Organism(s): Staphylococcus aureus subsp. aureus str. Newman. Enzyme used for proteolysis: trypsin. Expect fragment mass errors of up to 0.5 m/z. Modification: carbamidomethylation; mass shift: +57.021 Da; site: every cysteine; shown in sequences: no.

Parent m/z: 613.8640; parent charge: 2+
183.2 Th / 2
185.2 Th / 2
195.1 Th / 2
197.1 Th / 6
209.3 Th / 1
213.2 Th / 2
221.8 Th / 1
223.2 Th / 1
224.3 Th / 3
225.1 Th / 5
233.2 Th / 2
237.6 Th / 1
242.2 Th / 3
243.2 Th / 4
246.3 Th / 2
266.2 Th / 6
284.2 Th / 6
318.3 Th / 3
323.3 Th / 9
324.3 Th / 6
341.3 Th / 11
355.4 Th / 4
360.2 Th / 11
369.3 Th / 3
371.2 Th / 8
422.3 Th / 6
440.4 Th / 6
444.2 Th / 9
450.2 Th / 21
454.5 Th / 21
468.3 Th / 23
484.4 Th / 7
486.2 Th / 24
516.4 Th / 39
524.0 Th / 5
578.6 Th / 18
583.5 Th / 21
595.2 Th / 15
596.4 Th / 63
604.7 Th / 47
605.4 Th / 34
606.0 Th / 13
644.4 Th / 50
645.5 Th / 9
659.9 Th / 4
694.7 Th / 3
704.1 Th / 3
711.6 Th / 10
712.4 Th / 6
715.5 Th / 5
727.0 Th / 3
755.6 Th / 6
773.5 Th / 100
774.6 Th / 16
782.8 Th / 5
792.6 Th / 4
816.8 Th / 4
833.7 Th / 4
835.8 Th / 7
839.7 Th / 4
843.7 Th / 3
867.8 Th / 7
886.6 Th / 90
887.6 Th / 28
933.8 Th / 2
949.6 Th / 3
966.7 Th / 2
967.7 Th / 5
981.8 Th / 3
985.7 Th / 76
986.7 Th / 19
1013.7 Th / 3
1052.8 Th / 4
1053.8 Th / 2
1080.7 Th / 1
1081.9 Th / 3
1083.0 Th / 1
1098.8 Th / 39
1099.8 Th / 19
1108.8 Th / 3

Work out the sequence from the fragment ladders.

Precursor (2+) at m/z 613.8640: neutral mass 1225.713 Da.

y-ion series, C-terminus onward, starting at 19.018 (water plus a proton):
y2 246.3: +227.3 = a gap that fits A + R, or K/Q + V, or L/I + N (order open)
y3 360.2: +113.9 = N
y ion 516.4: +156.2 = a gap that fits R, or G + V (order open)
y ion 644.4: +128.0 = K/Q
y ion 773.5: +129.1 = E
y ion 886.6: +113.1 = L/I
y ion 985.7: +99.1 = V
y ion 1098.8: +113.1 = L/I
From the final y ion to the whole peptide (MH+): 127.9 = K/Q

Starting from a proton (1.007), the b series reads from the N-terminus:
b2 242.2: +241.2 = a gap that fits K/Q + L/I (order open)
b3 341.3: +99.1 = V
b4 454.5: +113.2 = L/I
b5 583.5: +129.0 = E
b6 711.6: +128.1 = K/Q
b ion 981.8: +270.2 = a gap that fits N + R (order open)
b ion 1052.8: +71.0 = A
From the end of the b ladder to the whole peptide (MH+, less water): 155.9 = R

That gives (K/Q)LVLE(K/Q)<156.2>NAR; these steps do not settle the rest. Leu and Ile weigh the same, so both are written L.

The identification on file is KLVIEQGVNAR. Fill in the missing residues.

156.2: GV, 156.090 by calculation
Peptide mass: 1225.714 Da (calculated).

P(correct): 0.99
Assigned peaks: b2-H2O+ 224.3, b2+ 242.2, y2+ 246.3, b3+ 341.3, y3+ 360.2, y8++ 444.2, b4+ 454.5, y5+ 516.4, b5+ 583.5, parent-H2O++ 604.7, y6+ 644.4, y6+ isotope 645.5, b6+ 711.6, y7-H2O+ 755.6, y7+ 773.5, y7+ isotope 774.6, y8+ 886.6, y8+ isotope 887.6, b9+ 981.8, y9+ 985.7, y9+ isotope 986.7, b10+ 1052.8, b10+ isotope 1053.8, y10-H2O+ 1080.7, y10+ 1098.8, y10+ isotope 1099.8